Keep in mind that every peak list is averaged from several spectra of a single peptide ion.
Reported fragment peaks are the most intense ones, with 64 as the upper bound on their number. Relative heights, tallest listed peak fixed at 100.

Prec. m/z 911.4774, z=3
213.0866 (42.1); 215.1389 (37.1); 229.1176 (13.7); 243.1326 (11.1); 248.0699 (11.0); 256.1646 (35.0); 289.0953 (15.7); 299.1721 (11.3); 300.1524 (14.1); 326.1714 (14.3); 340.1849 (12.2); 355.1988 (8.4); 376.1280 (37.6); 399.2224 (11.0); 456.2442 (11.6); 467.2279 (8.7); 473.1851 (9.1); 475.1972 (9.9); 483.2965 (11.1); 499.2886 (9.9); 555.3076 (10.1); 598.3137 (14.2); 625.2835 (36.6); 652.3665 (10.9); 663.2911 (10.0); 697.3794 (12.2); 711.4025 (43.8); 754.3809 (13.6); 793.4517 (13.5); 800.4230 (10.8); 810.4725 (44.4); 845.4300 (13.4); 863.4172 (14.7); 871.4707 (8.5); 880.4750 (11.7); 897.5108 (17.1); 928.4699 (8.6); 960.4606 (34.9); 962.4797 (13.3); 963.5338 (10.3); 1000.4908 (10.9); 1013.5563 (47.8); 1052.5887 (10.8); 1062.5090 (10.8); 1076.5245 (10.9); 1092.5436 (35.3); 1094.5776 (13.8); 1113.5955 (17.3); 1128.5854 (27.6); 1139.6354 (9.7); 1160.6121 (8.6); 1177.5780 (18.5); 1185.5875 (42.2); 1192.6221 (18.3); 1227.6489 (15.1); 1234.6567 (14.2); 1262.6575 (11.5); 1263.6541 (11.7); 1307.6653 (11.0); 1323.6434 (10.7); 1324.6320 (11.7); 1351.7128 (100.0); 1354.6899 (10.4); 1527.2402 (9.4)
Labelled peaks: 1351.7128 is y13 | 810.4725 is b9 | 711.4025 is b8 | 1185.5875 is b12 | 376.1280 is internal SC[+57.0215]Q | 625.2835 is internal PDSPLD | 256.1646 is b3 | 897.5108 is b10 | 326.1714 is internal PLD | 598.3137 is b7 | 793.4517 is b9-NH3 | 340.1849 is internal PEI | 880.4750 is b10-NH3 | 1052.5887 is y10 | 475.1972 is internal VSC[+57.0215]Q | 1139.6354 is y11 | 473.1851 is internal SC[+57.0215]QP | 467.2279 is b6-H2O | 355.1988 is internal KPE
ID: IAAN[+0.9840]GGLIVSC[+57.0215]QPVPDSPLDKPEIVAA
Match probability: 90%
Explained intensity: 41%
Protein match: Putative N-acetylmannosamine-6-phosphate 2-epimerase (nanE, P0A761)
Position in protein: 11-37
Protein's organism: Escherichia coli
Order not shown by the fragments: I1-A3, N4-L7, C11-Q12, P13-V14, P15-D16, P18-A27

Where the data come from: The analysed material came from Escherichia coli. Ions fragmented via HCD.